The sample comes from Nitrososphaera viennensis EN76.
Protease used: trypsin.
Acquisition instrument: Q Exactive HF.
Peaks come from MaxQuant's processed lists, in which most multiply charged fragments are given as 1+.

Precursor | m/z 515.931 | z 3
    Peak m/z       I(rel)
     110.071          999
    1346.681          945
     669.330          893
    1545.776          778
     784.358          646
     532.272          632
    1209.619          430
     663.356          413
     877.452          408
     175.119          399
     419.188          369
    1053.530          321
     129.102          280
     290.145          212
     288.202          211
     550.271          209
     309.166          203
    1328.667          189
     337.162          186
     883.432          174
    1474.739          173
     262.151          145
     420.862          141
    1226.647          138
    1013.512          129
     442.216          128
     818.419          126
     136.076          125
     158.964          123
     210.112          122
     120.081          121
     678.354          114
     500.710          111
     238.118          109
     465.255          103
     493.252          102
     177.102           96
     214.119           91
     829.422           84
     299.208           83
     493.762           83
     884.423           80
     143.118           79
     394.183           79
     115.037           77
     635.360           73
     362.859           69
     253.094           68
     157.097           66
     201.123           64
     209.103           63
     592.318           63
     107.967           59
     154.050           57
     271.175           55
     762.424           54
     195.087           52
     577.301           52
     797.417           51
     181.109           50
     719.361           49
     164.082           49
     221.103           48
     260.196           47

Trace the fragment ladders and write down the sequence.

At charge 3+, a precursor m/z of 515.931 gives a neutral mass of 1544.771 Da.

y ladder from the C-terminus, baseline water + proton = 19.018:
y1 175.119: +156.101 = R
y2 290.145: +115.026 = D
y3 419.188: +129.043 = E
y4 532.272: +113.084 = L/I
y5 669.330: +137.058 = H
y6 784.358: +115.028 = D
y7 883.432: +99.074 = V
y9 1053.530: +170.098 = a gap that fits A + V, or G + L/I (order open)
y? 1209.619: +156.089 = a gap that fits R, or G + V (order open)
y? 1346.681: +137.062 = H
y? 1474.739: +128.058 = a gap that fits Q, or A + G (order open)
Spacing between the final y ion and MH+: 71.04 = A

b ladder from the N-terminus, baseline proton = 1.007:
b? 337.162: +336.155 = an unresolved gap
b? 394.183: +57.021 = G
b? 493.252: +99.069 = V
b? 550.271: +57.019 = G
b? 663.356: +113.085 = L/I
b? 762.424: +99.068 = V
b? 877.452: +115.028 = D

So far the sequence reads A<gap 128.058>HGVGLVDHLEDR, with masses in place of the unread parts. Read L as L or I.

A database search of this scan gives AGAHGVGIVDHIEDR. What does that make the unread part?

GA weighs 128.059, for the gap of 128.058.
Its calculated mass is 1544.770 Da, and the precursor gives 1544.771.

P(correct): 99%
Matched peaks: 110.07 -> H immonium, 1346.68 -> y12, 669.33 -> y5, 1545.78 -> precursor, 784.36 -> y6, 532.27 -> y4, 1209.62 -> y11, 663.36 -> b8, 877.45 -> b10, 175.12 -> y1, 419.19 -> y3, 1053.53 -> y9, 129.10 -> int GV-CO, 290.15 -> y2, 550.27 -> b7, 309.17 -> a4, 1328.67 -> y12-H2O, 337.16 -> b4, 883.43 -> y7, 1474.74 -> y14, 442.22 -> y7++, 465.26 -> a6, 493.25 -> b6, 214.12 -> int GVG, 394.18 -> b5, 635.36 -> a8, 253.09 -> int DH, 157.10 -> int GV, 209.10 -> int AH, 762.42 -> b9, 195.09 -> int HG, 181.11 -> int AH-CO